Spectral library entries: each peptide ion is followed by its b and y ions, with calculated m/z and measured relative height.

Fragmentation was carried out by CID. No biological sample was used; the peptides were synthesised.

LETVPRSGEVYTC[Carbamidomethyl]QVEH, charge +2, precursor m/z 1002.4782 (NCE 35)
285.119(2.0) y2
344.182(4.0) b3
384.188(9.0) y3
443.250(2.0) b4
512.246(3.0) y4
518.232(1.0) y8++
654.780(3.0) y11++
666.843(3.0) b12++
672.277(13.0) y5
696.404(10.0) b6
732.830(3.0) y12++
746.859(4.0) b13++
773.325(36.0) y6
781.357(71.0) y13++
783.436(8.0) b7
810.888(9.0) b14++
830.891(16.0) y14++
840.457(6.0) b8
860.422(11.0) b15++
881.415(81.0) y15++
924.943(22.0) b16++
936.388(39.0) y7
945.936(6.0) y16++
969.500(45.0) b9
1035.456(18.0) y8
1068.568(58.0) b10
1164.499(3.0) y9
1221.521(6.0) y10
1231.632(55.0) b11
1308.552(7.0) y11
1332.679(30.0) b12
1464.654(7.0) y12
1492.710(18.0) b13
1561.706(33.0) y13
1620.769(25.0) b14
1719.837(67.0) b15
1761.823(2.0) y15
1848.880(100.0) b16

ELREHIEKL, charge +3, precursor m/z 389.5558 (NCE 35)
132.102(2.0) y1
251.665(4.0) y4++
260.197(3.0) y2
320.195(3.0) y5++
333.172(10.0) b5++
454.235(6.0) b7++
462.767(6.0) y7++
502.324(12.0) y4
518.283(100.0) b8++
665.337(3.0) b5
907.463(1.0) b7

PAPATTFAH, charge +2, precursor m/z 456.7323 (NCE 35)
156.077(2.0) y1
169.097(19.0) b2
227.114(3.0) y2
337.187(2.0) b4
372.687(100.0) y7++
374.182(1.0) y3
408.206(6.0) y8++
438.235(6.0) b5
475.230(2.0) y4
576.278(4.0) y5
647.315(2.0) y6
686.351(8.0) b7
744.367(65.0) y7
757.388(2.0) b8
815.405(2.0) y8

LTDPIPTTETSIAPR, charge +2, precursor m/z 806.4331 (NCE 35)
272.172(2.0) y2
330.166(2.0) b3
343.209(6.0) y3
427.219(5.0) b4
536.785(15.0) y10++
540.303(23.0) b5
543.325(2.0) y5
593.327(2.0) y11++
641.854(20.0) y12++
644.373(4.0) y6
699.367(20.0) y13++
738.403(2.0) b7
749.891(1.0) y14++
773.415(4.0) y7
839.451(1.0) b8
874.463(4.0) y8
968.494(1.0) b9
975.511(2.0) y9
1069.541(1.0) b10
1072.563(100.0) y10
1185.647(1.0) y11
1269.657(6.0) b12
1282.700(9.0) y12
1340.694(3.0) b13
1397.727(2.0) y13

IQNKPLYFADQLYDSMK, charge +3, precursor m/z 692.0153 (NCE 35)
242.150(8.0) b2
278.153(2.0) y2
356.193(3.0) b3
365.185(13.0) y3
429.248(4.0) b7++
442.713(3.0) y7++
480.212(27.0) y4
484.288(4.0) b4
500.226(6.0) y8++
502.782(10.0) b8++
535.745(7.0) y9++
538.300(22.0) b9++
581.341(3.0) b5
595.814(34.0) b10++
609.279(21.0) y10++
643.276(94.0) y5
659.843(20.0) b11++
694.425(1.0) b6
716.385(41.0) b12++
756.360(45.0) y6
795.879(8.0) y13++
797.917(16.0) b13++
855.430(24.0) b14++
857.488(22.0) b7
859.927(6.0) y14++
884.418(21.0) y7
898.946(5.0) b15++
916.948(100.0) y15++
964.467(14.0) b16++
980.977(12.0) y16++
999.445(46.0) y8
1004.556(12.0) b8
1070.482(26.0) y9
1075.594(9.0) b9
1190.620(6.0) b10
1217.551(7.0) y10

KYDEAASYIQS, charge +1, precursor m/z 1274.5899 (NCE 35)
407.193(2.0) b3
536.235(2.0) b4
607.272(6.0) b5
678.309(17.0) b6
739.362(1.0) y7
765.341(12.0) b7
868.405(3.0) y8
928.405(46.0) b8
1041.489(100.0) b9
1146.495(2.0) y10
1169.547(66.0) b10

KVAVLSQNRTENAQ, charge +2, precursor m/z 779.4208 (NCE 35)
299.208(3.2) b3
332.156(3.2) y3
398.276(8.5) b4
498.801(3.2) b9++
511.360(19.2) b5
549.325(2.1) b10++
562.247(4.3) y5
580.786(3.2) y10++
598.392(7.4) b6
613.846(10.6) b11++
665.839(2.1) y12++
670.868(41.5) b12++
706.386(100.0) b13++
715.373(9.6) y13++
718.348(11.7) y6
726.451(10.6) b7
832.391(21.3) y7
840.494(4.3) b8
960.449(21.3) y8
996.595(12.8) b9
1047.481(84.0) y9
1097.643(6.4) b10
1160.565(56.4) y10
1226.685(14.9) b11
1259.634(20.2) y11
1330.671(29.8) y12
1340.728(3.2) b12
1411.765(3.2) b13
1429.739(6.4) y13

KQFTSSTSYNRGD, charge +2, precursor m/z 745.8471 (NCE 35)
257.161(4.0) b2
347.167(4.0) y3
404.229(4.0) b3
461.210(13.0) y4
493.712(1.0) y9++
505.277(8.0) b4
515.746(2.0) b9++
544.236(2.0) y10++
592.309(3.0) b5
624.274(25.0) y5
650.818(22.0) b11++
679.341(37.0) b6
681.800(31.0) y12++
711.306(37.0) y6
780.389(4.0) b7
812.353(32.0) y7
867.421(7.0) b8
899.385(38.0) y8
986.417(44.0) y9
1030.484(3.0) b9
1087.465(64.0) y10
1144.527(4.0) b10
1234.533(100.0) y11
1362.592(32.0) y12

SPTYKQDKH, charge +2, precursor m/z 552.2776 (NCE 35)
156.077(9.0) y1
284.172(9.0) y2
399.199(2.0) y3
409.711(2.0) y6++
449.203(4.0) b4
460.235(28.0) y7++
474.743(22.0) b8++
508.762(12.0) y8++
527.257(4.0) y4
577.298(6.0) b5
655.352(7.0) y5
705.357(6.0) b6
818.416(11.0) y6
820.384(53.0) b7
919.463(7.0) y7
948.479(100.0) b8

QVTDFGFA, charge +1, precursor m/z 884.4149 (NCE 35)
294.145(1.0) y3
329.182(1.0) b3
441.213(4.0) y4
444.209(7.0) b4
556.240(8.0) y5
591.277(30.0) b5
648.299(21.0) b6
657.288(22.0) y6
756.356(2.0) y7
795.367(100.0) b7

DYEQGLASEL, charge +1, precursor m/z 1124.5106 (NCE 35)
408.140(1.0) b3
532.298(3.0) y5
536.199(2.0) b4
589.319(8.0) y6
593.220(4.0) b5
706.304(31.0) b6
717.378(13.0) y7
777.341(64.0) b7
846.420(27.0) y8
864.373(43.0) b8
993.416(100.0) b9
1009.484(1.0) y9

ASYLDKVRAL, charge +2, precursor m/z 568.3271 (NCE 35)
203.139(1.0) y2
293.705(3.0) y5++
322.140(11.0) b3
351.219(6.0) y6++
359.240(27.0) y3
389.211(4.0) b7++
407.761(24.0) y7++
435.224(8.0) b4
458.309(45.0) y4
467.261(34.0) b8++
489.293(89.0) y8++
502.780(47.0) b9++
532.809(44.0) y9++
550.251(73.0) b5
586.404(59.0) y5
678.346(7.0) b6
701.430(100.0) y6
777.414(17.0) b7
814.515(42.0) y7
933.515(2.0) b8
977.578(9.0) y8
1004.552(3.0) b9